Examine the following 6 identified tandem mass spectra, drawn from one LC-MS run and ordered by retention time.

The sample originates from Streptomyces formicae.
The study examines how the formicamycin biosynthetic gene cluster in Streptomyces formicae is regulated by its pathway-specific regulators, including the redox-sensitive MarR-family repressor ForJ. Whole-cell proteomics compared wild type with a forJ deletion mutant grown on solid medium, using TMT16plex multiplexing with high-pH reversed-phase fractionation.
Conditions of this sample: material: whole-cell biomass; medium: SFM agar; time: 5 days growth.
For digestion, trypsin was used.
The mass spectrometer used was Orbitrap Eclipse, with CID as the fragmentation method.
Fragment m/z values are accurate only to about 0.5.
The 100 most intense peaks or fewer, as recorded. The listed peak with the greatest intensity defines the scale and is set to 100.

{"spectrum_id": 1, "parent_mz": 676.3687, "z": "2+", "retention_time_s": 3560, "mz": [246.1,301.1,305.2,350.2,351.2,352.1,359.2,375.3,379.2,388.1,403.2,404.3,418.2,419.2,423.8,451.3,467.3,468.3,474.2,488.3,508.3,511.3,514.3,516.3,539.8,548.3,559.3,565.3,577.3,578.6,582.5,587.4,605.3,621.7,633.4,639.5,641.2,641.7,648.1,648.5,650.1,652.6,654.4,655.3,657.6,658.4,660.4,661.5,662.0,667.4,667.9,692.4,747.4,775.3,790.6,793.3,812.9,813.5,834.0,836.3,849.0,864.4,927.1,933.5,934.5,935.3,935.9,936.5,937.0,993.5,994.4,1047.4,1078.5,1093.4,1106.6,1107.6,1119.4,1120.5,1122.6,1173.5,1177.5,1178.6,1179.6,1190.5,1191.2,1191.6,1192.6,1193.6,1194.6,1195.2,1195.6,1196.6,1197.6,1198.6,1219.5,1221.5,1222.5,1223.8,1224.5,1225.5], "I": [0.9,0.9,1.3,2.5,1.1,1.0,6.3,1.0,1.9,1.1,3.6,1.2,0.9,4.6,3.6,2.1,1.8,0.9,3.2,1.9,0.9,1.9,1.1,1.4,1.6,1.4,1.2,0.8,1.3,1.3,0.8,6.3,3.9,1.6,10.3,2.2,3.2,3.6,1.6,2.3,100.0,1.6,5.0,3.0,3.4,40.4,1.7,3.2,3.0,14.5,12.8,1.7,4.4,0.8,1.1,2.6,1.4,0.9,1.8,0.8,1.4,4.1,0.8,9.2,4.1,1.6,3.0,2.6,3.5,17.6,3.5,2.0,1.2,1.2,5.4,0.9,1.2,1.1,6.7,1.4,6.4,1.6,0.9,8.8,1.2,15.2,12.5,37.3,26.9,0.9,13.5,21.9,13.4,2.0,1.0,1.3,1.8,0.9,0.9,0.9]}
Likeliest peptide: [TMTpro]-NWSTAEIAR
Assignment confidence: firm, 99%
Protein match: Flavodoxin (KY5_7219, A0A291QL31)
Species: Streptomyces formicae
Observed mass: 1350.723 Da
Annotation: 359.2 [y3]; 419.2 [b1]; 587.4 [b2-H2O]; 605.3 [b2]; 667.4 [parent-H2O 2+]; 747.4 [y7]; 793.3 [b4]; 864.4 [b5]; 933.5 [y8]; 934.5 [y8 isotope]; 993.5 [b6]; 994.4 [b6 isotope]; 1106.6 [b7]; 1107.6 [b7 isotope]; 1177.5 [b8]; 1178.6 [b8 isotope]

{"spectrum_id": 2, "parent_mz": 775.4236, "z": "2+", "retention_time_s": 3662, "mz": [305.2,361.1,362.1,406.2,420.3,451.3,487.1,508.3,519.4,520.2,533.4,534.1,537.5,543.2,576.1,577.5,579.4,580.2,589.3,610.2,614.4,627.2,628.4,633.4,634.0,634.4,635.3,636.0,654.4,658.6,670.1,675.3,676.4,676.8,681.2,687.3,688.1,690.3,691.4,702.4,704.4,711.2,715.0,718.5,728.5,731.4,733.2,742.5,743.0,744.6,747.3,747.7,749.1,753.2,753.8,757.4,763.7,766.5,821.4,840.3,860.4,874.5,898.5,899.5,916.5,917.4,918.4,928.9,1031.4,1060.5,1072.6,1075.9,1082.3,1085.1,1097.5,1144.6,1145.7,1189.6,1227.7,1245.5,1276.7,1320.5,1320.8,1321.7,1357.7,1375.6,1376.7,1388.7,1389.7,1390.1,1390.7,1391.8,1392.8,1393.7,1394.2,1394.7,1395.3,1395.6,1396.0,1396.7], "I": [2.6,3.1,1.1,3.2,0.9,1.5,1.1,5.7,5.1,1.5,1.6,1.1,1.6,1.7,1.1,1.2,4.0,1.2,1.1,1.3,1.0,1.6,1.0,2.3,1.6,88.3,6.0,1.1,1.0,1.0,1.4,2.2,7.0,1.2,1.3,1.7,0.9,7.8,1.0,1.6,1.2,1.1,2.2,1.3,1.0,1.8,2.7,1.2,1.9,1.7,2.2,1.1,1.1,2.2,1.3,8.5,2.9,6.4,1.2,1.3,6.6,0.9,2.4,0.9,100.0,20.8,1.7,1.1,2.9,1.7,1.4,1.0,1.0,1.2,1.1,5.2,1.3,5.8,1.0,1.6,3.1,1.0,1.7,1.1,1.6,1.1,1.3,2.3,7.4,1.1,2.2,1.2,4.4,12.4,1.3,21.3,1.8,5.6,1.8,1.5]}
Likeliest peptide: [TMTpro]-TLDPELSESVR
Assignment confidence: firm, 99%
Protein match: Carrier domain-containing protein (KY5_2298c, A0A291Q723)
Species: Streptomyces formicae
Observed mass: 1548.833 Da
Annotation: 361.1 [y3]; 362.1 [y3 isotope]; 406.2 [b1]; 519.4 [b2]; 520.2 [b2 isotope]; 634.4 [b3]; 635.3 [b3 isotope]; 690.3 [y6]; 691.4 [y6 isotope]; 766.5 [parent-H2O 2+]; 860.4 [b5]; 898.5 [y8-H2O]; 899.5 [y8-H2O isotope]; 916.5 [y8]; 917.4 [y8 isotope]; 1031.4 [y9]; 1144.6 [y10]; 1145.7 [y10 isotope]; 1189.6 [b8]; 1276.7 [b9]

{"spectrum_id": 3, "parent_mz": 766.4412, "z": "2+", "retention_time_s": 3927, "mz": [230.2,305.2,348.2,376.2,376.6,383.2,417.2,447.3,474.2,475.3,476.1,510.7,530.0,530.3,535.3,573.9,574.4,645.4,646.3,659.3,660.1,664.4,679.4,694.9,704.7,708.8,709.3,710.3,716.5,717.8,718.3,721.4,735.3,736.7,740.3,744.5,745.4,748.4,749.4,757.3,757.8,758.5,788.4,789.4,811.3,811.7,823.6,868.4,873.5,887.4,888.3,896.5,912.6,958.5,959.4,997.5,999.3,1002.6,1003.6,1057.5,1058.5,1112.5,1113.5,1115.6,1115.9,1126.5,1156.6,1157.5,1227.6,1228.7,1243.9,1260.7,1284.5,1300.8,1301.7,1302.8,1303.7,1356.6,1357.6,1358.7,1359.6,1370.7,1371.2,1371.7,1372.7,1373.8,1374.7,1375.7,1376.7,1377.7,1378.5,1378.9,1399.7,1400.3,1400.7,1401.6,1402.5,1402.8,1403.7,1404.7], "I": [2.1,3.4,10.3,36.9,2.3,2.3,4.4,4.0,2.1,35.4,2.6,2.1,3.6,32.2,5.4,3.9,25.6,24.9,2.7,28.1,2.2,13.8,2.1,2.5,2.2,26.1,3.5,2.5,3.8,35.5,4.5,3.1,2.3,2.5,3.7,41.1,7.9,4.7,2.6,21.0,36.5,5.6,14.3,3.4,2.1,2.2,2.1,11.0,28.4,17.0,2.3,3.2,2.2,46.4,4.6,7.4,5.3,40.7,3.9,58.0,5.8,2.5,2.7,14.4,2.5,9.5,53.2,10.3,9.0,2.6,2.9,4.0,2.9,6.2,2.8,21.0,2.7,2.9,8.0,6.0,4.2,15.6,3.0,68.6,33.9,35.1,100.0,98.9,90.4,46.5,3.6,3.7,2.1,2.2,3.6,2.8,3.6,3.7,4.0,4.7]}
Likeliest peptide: [TMTpro]-AVVAVEEIQNR
Assignment confidence: firm, 99%
Protein match: DNA gyrase subunit A (gyrA, A0A291QC50)
Species: Streptomyces formicae
Observed mass: 1530.868 Da
Annotation: 348.2 [a1]; 376.2 [b1]; 417.2 [y3]; 447.3 [a2]; 475.3 [b2]; 476.1 [b2 isotope]; 530.3 [y4]; 574.4 [b3]; 645.4 [b4]; 646.3 [b4 isotope]; 659.3 [y5]; 660.1 [y5 isotope]; 716.5 [a5]; 744.5 [b5]; 745.4 [b5 isotope]; 757.8 [parent-H2O 2+]; 788.4 [y6]; 789.4 [y6 isotope]; 873.5 [b6]; 887.4 [y7]; 888.3 [y7 isotope]; 958.5 [y8]; 959.4 [y8 isotope]; 1002.6 [b7]; 1003.6 [b7 isotope]; 1057.5 [y9]; 1058.5 [y9 isotope]; 1115.6 [b8]; 1156.6 [y10]; 1157.5 [y10 isotope]

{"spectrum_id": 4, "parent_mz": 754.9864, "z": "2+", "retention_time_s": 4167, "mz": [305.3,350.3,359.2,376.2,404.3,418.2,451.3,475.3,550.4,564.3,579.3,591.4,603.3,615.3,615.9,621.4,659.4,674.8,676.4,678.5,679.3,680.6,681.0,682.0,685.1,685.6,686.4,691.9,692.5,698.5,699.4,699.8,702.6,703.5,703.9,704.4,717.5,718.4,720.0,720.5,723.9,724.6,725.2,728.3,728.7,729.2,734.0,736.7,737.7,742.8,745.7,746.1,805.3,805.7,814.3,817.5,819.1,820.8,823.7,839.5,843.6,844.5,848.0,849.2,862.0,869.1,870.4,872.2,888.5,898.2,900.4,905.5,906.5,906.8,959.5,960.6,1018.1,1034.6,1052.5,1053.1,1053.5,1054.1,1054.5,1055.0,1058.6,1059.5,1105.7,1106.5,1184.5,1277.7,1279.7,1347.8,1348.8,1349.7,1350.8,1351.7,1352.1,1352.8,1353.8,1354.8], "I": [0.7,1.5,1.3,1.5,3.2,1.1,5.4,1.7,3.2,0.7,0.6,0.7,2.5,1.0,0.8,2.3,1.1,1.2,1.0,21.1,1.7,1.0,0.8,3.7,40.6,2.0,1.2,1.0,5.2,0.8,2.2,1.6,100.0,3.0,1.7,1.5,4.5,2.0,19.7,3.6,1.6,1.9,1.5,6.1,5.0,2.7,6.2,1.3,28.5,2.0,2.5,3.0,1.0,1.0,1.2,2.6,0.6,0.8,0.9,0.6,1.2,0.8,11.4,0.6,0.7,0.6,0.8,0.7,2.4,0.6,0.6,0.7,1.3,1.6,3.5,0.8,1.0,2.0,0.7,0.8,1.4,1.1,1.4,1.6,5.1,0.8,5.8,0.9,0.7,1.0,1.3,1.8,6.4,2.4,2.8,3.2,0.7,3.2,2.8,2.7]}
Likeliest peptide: [TMTpro]-VAQTIAAVK[TMTpro]
Assignment confidence: good, 90%
Protein match: Biotin synthase (bioB, A0A291Q0Y7)
Species: Streptomyces formicae
Observed mass: 1507.958 Da
Annotation: 404.3 [b1]; 451.3 [y1]; 550.4 [y2]; 621.4 [y3]; 692.5 [y4]; 746.1 [parent-H2O 2+]; 817.5 [b5]; 888.5 [b6]; 959.5 [b7]; 960.6 [b7 isotope]; 1058.6 [b8]; 1059.5 [b8 isotope]; 1105.7 [y8]; 1106.5 [y8 isotope]

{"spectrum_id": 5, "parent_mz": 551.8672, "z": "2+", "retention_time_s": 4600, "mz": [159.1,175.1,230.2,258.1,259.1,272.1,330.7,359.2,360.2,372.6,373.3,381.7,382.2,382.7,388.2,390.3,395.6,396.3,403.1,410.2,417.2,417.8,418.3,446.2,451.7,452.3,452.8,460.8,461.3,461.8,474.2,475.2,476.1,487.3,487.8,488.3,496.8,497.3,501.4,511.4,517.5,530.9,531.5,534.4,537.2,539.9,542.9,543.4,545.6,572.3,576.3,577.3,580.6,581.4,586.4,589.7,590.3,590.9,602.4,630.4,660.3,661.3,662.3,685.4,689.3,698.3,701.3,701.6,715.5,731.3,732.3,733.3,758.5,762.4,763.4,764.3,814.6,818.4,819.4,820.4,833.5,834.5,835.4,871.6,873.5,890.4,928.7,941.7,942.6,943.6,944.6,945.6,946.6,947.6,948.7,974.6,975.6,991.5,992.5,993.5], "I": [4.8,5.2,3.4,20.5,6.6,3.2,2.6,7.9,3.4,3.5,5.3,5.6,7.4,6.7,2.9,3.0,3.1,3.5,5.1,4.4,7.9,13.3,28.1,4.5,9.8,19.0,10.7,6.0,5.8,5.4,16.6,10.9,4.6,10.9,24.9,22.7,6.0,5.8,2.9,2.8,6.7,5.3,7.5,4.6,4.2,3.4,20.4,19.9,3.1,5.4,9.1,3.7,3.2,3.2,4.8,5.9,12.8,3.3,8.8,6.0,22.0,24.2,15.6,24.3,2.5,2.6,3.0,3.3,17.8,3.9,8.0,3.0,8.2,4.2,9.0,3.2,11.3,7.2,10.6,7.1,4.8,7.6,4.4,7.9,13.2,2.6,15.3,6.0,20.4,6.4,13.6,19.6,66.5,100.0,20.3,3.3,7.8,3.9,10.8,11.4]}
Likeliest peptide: [TMTpro]-LVLAGLGR
Assignment confidence: good, 90%
Protein match: DUF2267 domain-containing protein (KY5_7555, A0A291QM81)
Species: Streptomyces formicae
Observed mass: 1101.720 Da
Annotation: 175.1 [y1]; 390.3 [a1]; 418.3 [b1]; 517.5 [b2]; 542.9 [parent-H2O 2+]; 586.4 [y6]; 602.4 [a3]; 630.4 [b3]; 685.4 [y7]; 701.6 [b4]; 758.5 [b5]; 871.6 [b6]; 928.7 [b7]

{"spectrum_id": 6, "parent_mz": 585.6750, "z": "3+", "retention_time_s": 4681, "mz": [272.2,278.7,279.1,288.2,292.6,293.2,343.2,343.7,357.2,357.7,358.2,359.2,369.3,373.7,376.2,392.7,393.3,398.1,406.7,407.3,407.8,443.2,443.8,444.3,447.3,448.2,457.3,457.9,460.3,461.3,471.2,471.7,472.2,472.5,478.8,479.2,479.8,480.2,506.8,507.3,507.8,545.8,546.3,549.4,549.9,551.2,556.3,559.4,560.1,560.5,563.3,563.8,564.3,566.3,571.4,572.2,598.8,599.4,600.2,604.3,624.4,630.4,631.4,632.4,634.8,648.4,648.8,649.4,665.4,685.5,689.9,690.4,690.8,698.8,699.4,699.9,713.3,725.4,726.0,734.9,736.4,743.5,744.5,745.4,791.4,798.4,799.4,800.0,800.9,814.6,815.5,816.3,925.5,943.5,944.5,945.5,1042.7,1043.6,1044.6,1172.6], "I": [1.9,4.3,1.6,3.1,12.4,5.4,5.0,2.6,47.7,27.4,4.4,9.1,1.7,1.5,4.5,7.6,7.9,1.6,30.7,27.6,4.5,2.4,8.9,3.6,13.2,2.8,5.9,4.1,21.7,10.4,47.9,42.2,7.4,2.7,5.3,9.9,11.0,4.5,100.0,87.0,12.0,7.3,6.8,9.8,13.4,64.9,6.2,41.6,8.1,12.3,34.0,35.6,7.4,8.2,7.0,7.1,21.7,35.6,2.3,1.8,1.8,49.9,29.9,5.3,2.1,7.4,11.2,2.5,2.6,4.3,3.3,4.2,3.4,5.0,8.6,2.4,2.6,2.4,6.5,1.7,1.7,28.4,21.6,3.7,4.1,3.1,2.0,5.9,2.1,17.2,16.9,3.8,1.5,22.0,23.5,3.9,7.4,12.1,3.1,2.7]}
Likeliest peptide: [TMTpro]-AAHEVEAIAVTALR
Assignment confidence: firm, 99%
Protein match: Putative periplasmic protein kinase ArgK and related GTPases of G3E family (KY5_5518, A0A291QG88)
Species: Streptomyces formicae
Observed mass: 1754.003 Da
Annotation: 288.2 [y2]; 292.6 [b3 2+]; 357.2 [b4 2+]; 359.2 [y3]; 376.2 [b1]; 406.7 [b5 2+]; 443.2 [y4-NH3]; 447.3 [b2]; 448.2 [b2 isotope]; 460.3 [y4]; 471.2 [b6 2+]; 506.8 [b7 2+]; 556.3 [a3]; 559.4 [y5]; 563.3 [b8 2+]; 566.3 [b3-H2O]; 598.8 [b9 2+]; 630.4 [y6]; 648.8 [b10 2+]; 698.8 [b11 2+]; 713.3 [b4]; 743.5 [y7]; 814.6 [y8]; 943.5 [y9]; 1042.7 [y10]